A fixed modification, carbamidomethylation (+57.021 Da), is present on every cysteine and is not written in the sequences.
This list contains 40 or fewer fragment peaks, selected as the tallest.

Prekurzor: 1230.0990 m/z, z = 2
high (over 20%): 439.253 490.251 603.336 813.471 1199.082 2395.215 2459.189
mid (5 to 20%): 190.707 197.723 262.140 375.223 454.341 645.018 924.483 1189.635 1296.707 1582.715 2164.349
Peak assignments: 262.140 y2, 375.223 y3, 439.253 internal-PLLD, 490.251 y4, 603.336 y5, 813.471 y7, 2459.189 prec
Best candidate: AIWDM(ox)INDTHSFAQPLLDIDK
Posterior probability: 0.85
PTMs: oxidation on M5
Error: -0.2 ppm
Share of listed intensity explained: 60%
Backbone bonds with an ion: 5 of 20
Species: Flavobacterium johnsoniae

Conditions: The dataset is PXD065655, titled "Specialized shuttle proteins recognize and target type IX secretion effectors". Material from Flavobacterium johnsoniae was analysed. Sample conditions: strain: CJ1827 (streptomycin-resistant derivative of ATCC 17061); material: cell lysate; medium: Casitone Yeast Extract (CYE); extract: anti-GFP co-immunoprecipitation after DSSO cross-linking. Digestion protease: trypsin. Acquisition was done on Q Exactive Plus. Fragments with a clear isotope pattern were recalculated as singly charged ions.